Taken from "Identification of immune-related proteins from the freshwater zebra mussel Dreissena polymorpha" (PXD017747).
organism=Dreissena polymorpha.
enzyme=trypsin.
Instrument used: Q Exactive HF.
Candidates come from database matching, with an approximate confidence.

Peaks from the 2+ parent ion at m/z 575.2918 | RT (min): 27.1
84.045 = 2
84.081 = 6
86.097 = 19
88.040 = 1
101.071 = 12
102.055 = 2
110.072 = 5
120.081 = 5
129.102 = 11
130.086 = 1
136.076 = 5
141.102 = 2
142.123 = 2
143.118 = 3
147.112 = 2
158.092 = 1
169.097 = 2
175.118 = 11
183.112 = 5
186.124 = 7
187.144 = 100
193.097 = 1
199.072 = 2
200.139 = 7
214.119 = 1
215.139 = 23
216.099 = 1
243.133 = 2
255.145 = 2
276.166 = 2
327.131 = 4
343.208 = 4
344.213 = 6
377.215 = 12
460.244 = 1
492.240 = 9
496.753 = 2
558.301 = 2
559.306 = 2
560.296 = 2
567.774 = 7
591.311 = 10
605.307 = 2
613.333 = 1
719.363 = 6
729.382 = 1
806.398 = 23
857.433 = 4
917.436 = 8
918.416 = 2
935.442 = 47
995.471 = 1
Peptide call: TIESQVDTTR, 0.99
PTMs: none; Elemental formula: C46H80N14O20; Precursor mass error: +1.5 ppm; Bond coverage: 8 of 9
Fragment assignments:
| m/z | ion |
|---|---|
| 175.118 | y1 |
| 276.166 | y2 |
| 377.215 | y3 |
| 492.240 | y4 |
| 591.311 | y5 |
| 719.363 | y6 |
| 806.398 | y7 |
| 935.442 | y8 |
| 215.139 | b2 |
| 158.092 | y1-NH3 |
| 917.436 | y8-H2O |
| 918.416 | y8-NH3 |
| 187.144 | a2 |
| 216.099 | int SQ |
| 243.133 | int IE |
| 84.045 | imm. E-H2O |
| 86.097 | imm. L/I |
| 88.040 | imm. D |
| 101.071 | imm. Q |
| 102.055 | imm. E |